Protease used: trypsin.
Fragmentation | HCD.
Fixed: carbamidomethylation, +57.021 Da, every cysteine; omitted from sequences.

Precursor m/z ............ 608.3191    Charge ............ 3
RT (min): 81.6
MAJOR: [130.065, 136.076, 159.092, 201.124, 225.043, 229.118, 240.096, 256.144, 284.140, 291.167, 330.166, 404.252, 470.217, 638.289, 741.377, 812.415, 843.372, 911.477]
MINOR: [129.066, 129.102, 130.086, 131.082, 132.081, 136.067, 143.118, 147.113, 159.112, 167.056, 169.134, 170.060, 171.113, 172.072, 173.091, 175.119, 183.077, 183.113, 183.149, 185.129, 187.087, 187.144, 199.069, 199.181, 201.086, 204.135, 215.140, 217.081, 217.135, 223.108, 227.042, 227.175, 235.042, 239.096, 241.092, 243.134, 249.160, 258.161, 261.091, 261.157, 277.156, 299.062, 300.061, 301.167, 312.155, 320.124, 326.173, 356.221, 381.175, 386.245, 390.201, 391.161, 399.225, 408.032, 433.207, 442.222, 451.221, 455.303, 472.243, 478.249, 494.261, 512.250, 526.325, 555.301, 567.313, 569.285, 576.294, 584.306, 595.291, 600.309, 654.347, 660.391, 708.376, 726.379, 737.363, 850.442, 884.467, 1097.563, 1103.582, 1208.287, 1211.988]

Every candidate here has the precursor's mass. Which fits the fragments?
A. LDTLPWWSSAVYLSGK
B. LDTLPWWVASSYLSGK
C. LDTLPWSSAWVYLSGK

B, peptide LDTLPWWVASSYLSGK. Counting the matched b and y ions gives 10 for A, 13 for B and 9 for C.

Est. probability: 0.99
Marked peaks:
| m/z | ion |
|---|---|
| 159.092 | imm(W) |
| 812.415 | y8 |
| 284.140 | internal PW |
| 291.167 | y3 |
| 911.477 | y9 |
| 229.118 | b2 |
| 741.377 | y7 |
| 470.217 | internal PWW |
| 201.124 | a2 |
| 404.252 | y4 |
| 136.076 | imm(Y) |
| 330.166 | b3 |
| 256.144 | internal PW-CO |
| 654.347 | y6 |
| 312.155 | b3-H2O |
| 129.102 | y1-H2O |
| 147.113 | y1 |
| 1097.563 | y10 |
| 726.379 | b6 |
| 130.086 | y1-NH3 |
| 567.313 | y5 |
| 204.135 | y2 |
| 143.118 | internal VA-CO |
| 708.376 | b6-H2O |
| 569.285 | internal PWWV |
| 171.113 | internal VA |
| 217.081 | internal DT |
| 215.140 | internal TL |
| 187.144 | internal TL-CO |
| 277.156 | internal YL |
| 451.221 | internal SSYL |
| 249.160 | internal YL-CO |
| 199.069 | internal DT-H2O |